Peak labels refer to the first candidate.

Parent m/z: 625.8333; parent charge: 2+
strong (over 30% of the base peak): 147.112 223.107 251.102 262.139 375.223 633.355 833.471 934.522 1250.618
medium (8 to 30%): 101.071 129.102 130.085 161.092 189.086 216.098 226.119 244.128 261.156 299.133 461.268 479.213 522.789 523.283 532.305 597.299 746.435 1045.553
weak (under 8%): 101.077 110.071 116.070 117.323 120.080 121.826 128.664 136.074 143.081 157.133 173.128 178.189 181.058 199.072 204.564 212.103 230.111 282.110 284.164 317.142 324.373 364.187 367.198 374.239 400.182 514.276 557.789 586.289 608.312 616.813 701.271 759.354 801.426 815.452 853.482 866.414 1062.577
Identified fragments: 147.112 [y1 +K]; 261.156 [y2 +N]; 374.239 [y3 +I]; 461.268 [y4 +S]; 532.305 [y5 +A]; 633.355 [y6 +T]; 746.435 [y7 +L]; 833.471 [y8 +S]; 934.522 [y9 +T]; 1062.577 [y10 +Q]; 189.086 [b2 +TS]; 317.142 [b3 +Q]; 129.102 [y1-H2O]; 130.085 [y1-NH3]; 244.128 [y2-NH3]; 815.452 [y8-H2O]; 1045.553 [y10-NH3]; 522.789 [y10-H2O++]; 523.283 [y10-NH3++]; 299.133 [b3-H2O]; 400.182 [b4-H2O]; 161.092 [a2]; 101.071 [immonium Q]
Suggested sequence: TSQTSLTASINK [99%]
Modifications: none | Elemental formula: C51H91N15O21 | Error: +0.5 ppm | Intensity explained: 45% | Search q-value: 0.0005 | Neutral mass: 1249.652 Da | Residues the ladder does not order: T1-S2

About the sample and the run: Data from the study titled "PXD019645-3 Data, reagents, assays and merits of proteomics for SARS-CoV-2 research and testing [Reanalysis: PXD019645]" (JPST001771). The study provides deep proteomes of cell line models used in SARS-CoV-2 research (Calu-3, Caco-2, ACE2-transfected A549, Vero E6) and follows proteome changes upon SARS-CoV-2 infection of Vero E6 cells. It also builds spectral libraries for DIA and PRM assays of viral proteins. Sample details: material: cells. enzyme=trypsin. MS instrument: Orbitrap Fusion Lumos.